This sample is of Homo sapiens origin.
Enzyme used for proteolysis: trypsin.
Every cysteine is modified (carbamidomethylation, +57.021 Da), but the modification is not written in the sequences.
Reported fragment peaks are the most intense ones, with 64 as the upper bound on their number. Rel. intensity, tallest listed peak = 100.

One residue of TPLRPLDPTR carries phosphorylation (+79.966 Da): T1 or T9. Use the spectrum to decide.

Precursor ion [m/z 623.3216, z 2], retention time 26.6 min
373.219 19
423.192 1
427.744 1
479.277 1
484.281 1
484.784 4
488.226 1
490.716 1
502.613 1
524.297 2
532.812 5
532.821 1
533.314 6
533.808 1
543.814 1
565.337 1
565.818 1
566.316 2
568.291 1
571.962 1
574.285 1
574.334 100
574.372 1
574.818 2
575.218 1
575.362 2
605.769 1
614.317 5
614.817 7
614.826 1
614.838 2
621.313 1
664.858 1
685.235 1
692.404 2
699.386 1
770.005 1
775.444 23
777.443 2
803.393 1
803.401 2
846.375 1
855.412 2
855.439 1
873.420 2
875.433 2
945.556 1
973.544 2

Fits T1, not T9: y3 at 373.219, y9(2+) at 532.812 and b7 at 873.420. Modified at T1: T(+79.97)PLRPLDPTR.

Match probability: 99%
Fragment annotation: precursor-H3PO4(2+) = 574.334, b7-H3PO4 = 775.444, y3 = 373.219, precursor-H2O(2+) iso1 = 614.817, y9(2+) iso1 = 533.314, precursor-H2O(2+) = 614.317, y9(2+) = 532.812, b7-H2O = 855.412, b7 = 873.420, b9-H3PO4 = 973.544, y9-NH3(2+) = 524.297, int PLRPLD = 692.404, y7(2+) = 427.744